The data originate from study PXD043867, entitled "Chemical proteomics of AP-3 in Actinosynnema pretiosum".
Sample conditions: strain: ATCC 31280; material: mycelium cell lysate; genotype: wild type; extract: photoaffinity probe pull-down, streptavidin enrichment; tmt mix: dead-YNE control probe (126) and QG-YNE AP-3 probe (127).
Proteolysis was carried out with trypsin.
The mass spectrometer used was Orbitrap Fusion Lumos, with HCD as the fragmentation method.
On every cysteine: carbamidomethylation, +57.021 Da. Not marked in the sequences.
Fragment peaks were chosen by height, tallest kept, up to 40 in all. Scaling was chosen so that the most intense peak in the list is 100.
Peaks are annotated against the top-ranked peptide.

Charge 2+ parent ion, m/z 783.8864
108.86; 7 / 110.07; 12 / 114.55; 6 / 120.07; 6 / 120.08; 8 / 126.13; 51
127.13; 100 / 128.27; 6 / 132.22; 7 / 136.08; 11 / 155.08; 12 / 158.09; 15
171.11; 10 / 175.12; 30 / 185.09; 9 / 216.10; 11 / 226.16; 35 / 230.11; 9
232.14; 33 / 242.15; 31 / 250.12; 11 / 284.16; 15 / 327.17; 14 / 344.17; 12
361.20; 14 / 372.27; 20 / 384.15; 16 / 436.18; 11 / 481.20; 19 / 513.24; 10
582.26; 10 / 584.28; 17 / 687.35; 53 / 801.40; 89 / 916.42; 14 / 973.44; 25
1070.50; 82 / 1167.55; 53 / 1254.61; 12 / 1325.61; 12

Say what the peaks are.
175.12: y1 +R | 361.20: y2 +W | 687.35: y5 +PTQ | 801.40: y6 +N | 916.42: y7 +D | 973.44: y8 +G | 1070.50: y9 +P | 1167.55: y10 +P | 584.28: y10²⁺ | 1325.61: y12 +AS | 242.15: b3 +AGL | 158.09: y1-NH3 | 344.17: y2-NH3 | 155.08: internal-PG | 171.11: internal-GL | 185.09: internal-SP | 230.11: internal-TQ | 327.17: internal-PTQ | 384.15: internal-PGDN | 481.20: internal-PPGDN

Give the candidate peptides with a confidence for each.
AGLASPPGDNPTQWR
Assignment confidence: 99%
Other candidates: none

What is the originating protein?
Glucose-6-phosphate 1-dehydrogenase (zwf, A0AA45L543), residues 155 to 169.

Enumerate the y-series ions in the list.
y1, y2, y5, y6, y7, y8, y9, y10 and y12.

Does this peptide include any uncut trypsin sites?
Count: 0.